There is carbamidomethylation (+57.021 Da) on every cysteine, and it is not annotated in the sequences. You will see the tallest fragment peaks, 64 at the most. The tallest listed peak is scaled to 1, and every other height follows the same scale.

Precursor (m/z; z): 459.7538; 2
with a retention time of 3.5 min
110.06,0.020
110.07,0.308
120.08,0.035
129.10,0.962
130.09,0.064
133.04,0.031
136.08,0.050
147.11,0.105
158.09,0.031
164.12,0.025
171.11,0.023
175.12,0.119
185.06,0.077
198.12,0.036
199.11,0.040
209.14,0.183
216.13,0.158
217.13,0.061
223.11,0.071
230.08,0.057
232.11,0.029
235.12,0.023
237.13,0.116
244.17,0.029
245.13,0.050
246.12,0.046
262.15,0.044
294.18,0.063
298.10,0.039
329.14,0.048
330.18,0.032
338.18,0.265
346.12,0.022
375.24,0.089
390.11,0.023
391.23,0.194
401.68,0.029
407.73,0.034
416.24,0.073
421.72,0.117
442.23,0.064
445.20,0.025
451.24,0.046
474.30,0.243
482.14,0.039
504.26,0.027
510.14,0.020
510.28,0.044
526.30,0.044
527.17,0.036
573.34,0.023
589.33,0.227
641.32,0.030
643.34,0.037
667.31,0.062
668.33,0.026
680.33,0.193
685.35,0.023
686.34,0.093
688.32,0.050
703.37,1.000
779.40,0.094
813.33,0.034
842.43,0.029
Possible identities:
1. SKNDVLSR, probability 0.99
Formula: C37H67N13O14
Error: +0.0 ppm
Cleavages seen: 7 of 7
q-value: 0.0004
Precursor neutral mass: 917.493 Da
Residues whose order the peaks leave open: none
Ion assignments: 158.09 (y1-NH3+), 175.12 (y1+), 198.12 (b2-H2O+), 199.11 (b2-NH3+), 216.13 (b2+), 223.11 (b4++), 245.13 (y2-NH3+), 262.15 (y2+), 329.14 (internal NDV), 330.18 (b3+), 375.24 (y3+), 407.73 (y7-NH3++), 416.24 (y7++), 442.23 (internal NDVL), 445.20 (b4+), 451.24 (parent-NH3++), 474.30 (y4+), 589.33 (y5+), 686.34 (y6-NH3+), 703.37 (y6+)

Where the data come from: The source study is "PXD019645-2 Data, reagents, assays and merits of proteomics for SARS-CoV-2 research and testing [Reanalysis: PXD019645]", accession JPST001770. The peptides come from proteins digested with trypsin. Acquisition instrument: Orbitrap Fusion Lumos.